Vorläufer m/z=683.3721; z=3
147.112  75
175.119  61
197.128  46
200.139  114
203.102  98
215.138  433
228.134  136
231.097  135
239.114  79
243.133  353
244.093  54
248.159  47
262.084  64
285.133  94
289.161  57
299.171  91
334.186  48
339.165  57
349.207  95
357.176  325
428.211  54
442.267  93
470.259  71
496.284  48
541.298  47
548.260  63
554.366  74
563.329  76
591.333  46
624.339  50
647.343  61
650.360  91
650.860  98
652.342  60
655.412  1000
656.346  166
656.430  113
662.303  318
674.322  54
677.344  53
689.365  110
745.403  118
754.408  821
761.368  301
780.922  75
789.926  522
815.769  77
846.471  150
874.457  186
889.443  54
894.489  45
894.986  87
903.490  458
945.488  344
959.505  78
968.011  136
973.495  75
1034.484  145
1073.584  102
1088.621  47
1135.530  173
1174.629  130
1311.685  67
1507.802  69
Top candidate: LENLAPVHTKPQELETTK (99%)
Monoisotopic mass: 2047.0950 Da; Intensity explained: 63%; Bonds covered: 13 of 17; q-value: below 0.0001; Protein match: Microtubule-actin cross-linking factor 1 (A0A7M7Q4I4); Location: 1217-1234; Order not shown by the fragments: P6-V7, P11-E13, L14-E15
What each peak is: 147.112 is y1; 197.128 is int. PV; 200.139 is int. NL-CO; 203.102 is int. TT; 215.138 is a2; 228.134 is int. NL; 231.097 is int. ET; 239.114 is int. HT; 243.133 is b2; 244.093 is int. EN; 248.159 is y2; 299.171 is int. NLA; 334.186 is int. PVH; 339.165 is b3-H2O; 349.207 is y3; 357.176 is b3; 428.211 is int. ENLA; 442.267 is a4; 470.259 is b4; 541.298 is b5; 563.329 is int. PVHTK; 591.333 is y5; 647.343 is y11-H2O²⁺; 656.346 is y11²⁺; 745.403 is y13-H2O²⁺; 754.408 is y13²⁺; 780.922 is y14-H2O²⁺; 789.926 is y14²⁺; 846.471 is y15²⁺; 894.489 is y16-H2O²⁺; 894.986 is y16-H2O²⁺ isotope; 903.490 is y16²⁺; 945.488 is y8; 959.505 is y17-NH3²⁺; 968.011 is y17²⁺; 1073.584 is y9; 1174.629 is y10; 1311.685 is y11; 1507.802 is y13

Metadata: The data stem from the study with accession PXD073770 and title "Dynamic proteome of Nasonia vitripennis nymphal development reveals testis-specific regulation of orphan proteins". The specimen is from Nasonia vitripennis. Protein cleavage by trypsin. Run on Q Exactive HF.